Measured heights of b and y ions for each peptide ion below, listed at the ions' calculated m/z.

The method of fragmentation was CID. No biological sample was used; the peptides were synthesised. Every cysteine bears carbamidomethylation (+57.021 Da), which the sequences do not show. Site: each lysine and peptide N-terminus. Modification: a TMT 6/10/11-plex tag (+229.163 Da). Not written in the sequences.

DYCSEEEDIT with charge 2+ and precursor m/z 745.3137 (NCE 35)
mz:508.260 | relInt:38 | assignment:b2+
mz:668.291 | relInt:192 | assignment:b3+
mz:735.304 | relInt:77 | assignment:y6+
mz:755.323 | relInt:38 | assignment:b4+
mz:884.366 | relInt:231 | assignment:b5+
mz:1013.408 | relInt:192 | assignment:b6+
mz:1142.451 | relInt:115 | assignment:b7+
mz:1257.478 | relInt:1000 | assignment:b8+

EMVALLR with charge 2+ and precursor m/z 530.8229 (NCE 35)
mz:175.119 | relInt:270 | assignment:y1+
mz:288.203 | relInt:30 | assignment:y2+
mz:359.213 | relInt:170 | assignment:b1+
mz:401.287 | relInt:20 | assignment:y3+
mz:472.324 | relInt:80 | assignment:y4+
mz:490.253 | relInt:110 | assignment:b2+
mz:571.393 | relInt:100 | assignment:y5+
mz:589.322 | relInt:240 | assignment:b3+
mz:660.359 | relInt:640 | assignment:b4+
mz:702.433 | relInt:310 | assignment:y6+
mz:773.443 | relInt:1000 | assignment:b5+
mz:886.527 | relInt:400 | assignment:b6+

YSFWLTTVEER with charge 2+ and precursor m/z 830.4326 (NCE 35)
mz:304.162 | relInt:660 | assignment:y2+
mz:393.234 | relInt:470 | assignment:b1+
mz:433.204 | relInt:80 | assignment:y3+
mz:480.266 | relInt:450 | assignment:b2+
mz:532.273 | relInt:100 | assignment:y4+
mz:590.803 | relInt:10 | assignment:y9++
mz:627.334 | relInt:570 | assignment:b3+
mz:633.320 | relInt:190 | assignment:y5+
mz:634.320 | relInt:40 | assignment:y10++
mz:734.368 | relInt:510 | assignment:y6+
mz:813.413 | relInt:830 | assignment:b4+
mz:847.452 | relInt:430 | assignment:y7+
mz:926.497 | relInt:710 | assignment:b5+
mz:1027.545 | relInt:400 | assignment:b6+
mz:1033.531 | relInt:660 | assignment:y8+
mz:1128.593 | relInt:240 | assignment:b7+
mz:1180.600 | relInt:440 | assignment:y9+
mz:1227.661 | relInt:160 | assignment:b8+
mz:1267.632 | relInt:1000 | assignment:y10+
mz:1356.704 | relInt:870 | assignment:b9+
mz:1485.746 | relInt:410 | assignment:b10+

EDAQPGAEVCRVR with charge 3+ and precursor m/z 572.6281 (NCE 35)
mz:175.119 | relInt:60 | assignment:y1+
mz:274.187 | relInt:30 | assignment:y2+
mz:295.663 | relInt:10 | assignment:y4++
mz:345.197 | relInt:180 | assignment:y5++
mz:359.213 | relInt:50 | assignment:b1+
mz:409.719 | relInt:40 | assignment:y6++
mz:430.288 | relInt:30 | assignment:y3+
mz:445.237 | relInt:40 | assignment:y7++
mz:473.748 | relInt:60 | assignment:y8++
mz:474.240 | relInt:460 | assignment:b2+
mz:522.274 | relInt:340 | assignment:y9++
mz:545.277 | relInt:230 | assignment:b3+
mz:586.304 | relInt:20 | assignment:y10++
mz:590.319 | relInt:30 | assignment:y4+
mz:621.822 | relInt:1000 | assignment:y11++
mz:673.335 | relInt:570 | assignment:b4+
mz:679.336 | relInt:200 | assignment:y12++
mz:689.388 | relInt:40 | assignment:y5+
mz:721.848 | relInt:360 | assignment:b11++
mz:770.388 | relInt:70 | assignment:b5+
mz:771.383 | relInt:300 | assignment:b12++
mz:818.430 | relInt:20 | assignment:y6+
mz:827.410 | relInt:30 | assignment:b6+
mz:898.447 | relInt:40 | assignment:b7+
mz:1027.489 | relInt:100 | assignment:b8+
mz:1043.542 | relInt:20 | assignment:y9+

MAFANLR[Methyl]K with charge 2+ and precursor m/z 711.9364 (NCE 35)
mz:361.211 | relInt:530 | assignment:b1+
mz:376.276 | relInt:980 | assignment:y1+
mz:387.263 | relInt:20 | assignment:y4++
mz:422.782 | relInt:10 | assignment:y5++
mz:432.248 | relInt:710 | assignment:b2+
mz:496.316 | relInt:100 | assignment:y6++
mz:524.302 | relInt:390 | assignment:b7++
mz:531.835 | relInt:70 | assignment:y7++
mz:546.393 | relInt:230 | assignment:y2+
mz:579.316 | relInt:560 | assignment:b3+
mz:650.353 | relInt:350 | assignment:b4+
mz:659.477 | relInt:190 | assignment:y3+
mz:764.396 | relInt:260 | assignment:b5+
mz:773.519 | relInt:200 | assignment:y4+
mz:844.557 | relInt:360 | assignment:y5+
mz:877.480 | relInt:380 | assignment:b6+
mz:991.625 | relInt:1000 | assignment:y6+
mz:1047.597 | relInt:350 | assignment:b7+
mz:1062.662 | relInt:740 | assignment:y7+

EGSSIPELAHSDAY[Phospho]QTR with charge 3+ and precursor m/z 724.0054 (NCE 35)
mz:276.167 | relInt:10 | assignment:y2+
mz:359.213 | relInt:40 | assignment:b1+
mz:404.225 | relInt:30 | assignment:y3+
mz:416.234 | relInt:20 | assignment:b2+
mz:417.163 | relInt:40 | assignment:y6++
mz:503.266 | relInt:40 | assignment:b3+
mz:529.209 | relInt:350 | assignment:y8++
mz:564.727 | relInt:150 | assignment:y9++
mz:590.298 | relInt:160 | assignment:b4+
mz:621.269 | relInt:170 | assignment:y10++
mz:625.833 | relInt:310 | assignment:b10++
mz:647.255 | relInt:100 | assignment:y4+
mz:669.349 | relInt:290 | assignment:b11++
mz:685.790 | relInt:410 | assignment:y11++
mz:703.382 | relInt:1000 | assignment:b5+
mz:718.292 | relInt:230 | assignment:y5+
mz:726.862 | relInt:20 | assignment:b12++
mz:734.317 | relInt:140 | assignment:y12++
mz:762.381 | relInt:70 | assignment:b13++
mz:790.859 | relInt:10 | assignment:y13++
mz:800.435 | relInt:30 | assignment:b6+
mz:833.319 | relInt:280 | assignment:y6+
mz:834.375 | relInt:130 | assignment:y14++
mz:877.891 | relInt:30 | assignment:y15++
mz:883.895 | relInt:100 | assignment:b14++
mz:906.402 | relInt:40 | assignment:y16++
mz:920.351 | relInt:670 | assignment:y7+
mz:929.478 | relInt:410 | assignment:b7+
mz:947.925 | relInt:40 | assignment:b15++
mz:998.449 | relInt:130 | assignment:b16++
mz:1042.562 | relInt:200 | assignment:b8+
mz:1057.410 | relInt:300 | assignment:y8+
mz:1113.599 | relInt:500 | assignment:b9+
mz:1128.447 | relInt:120 | assignment:y9+
mz:1241.531 | relInt:20 | assignment:y10+
mz:1467.626 | relInt:10 | assignment:y12+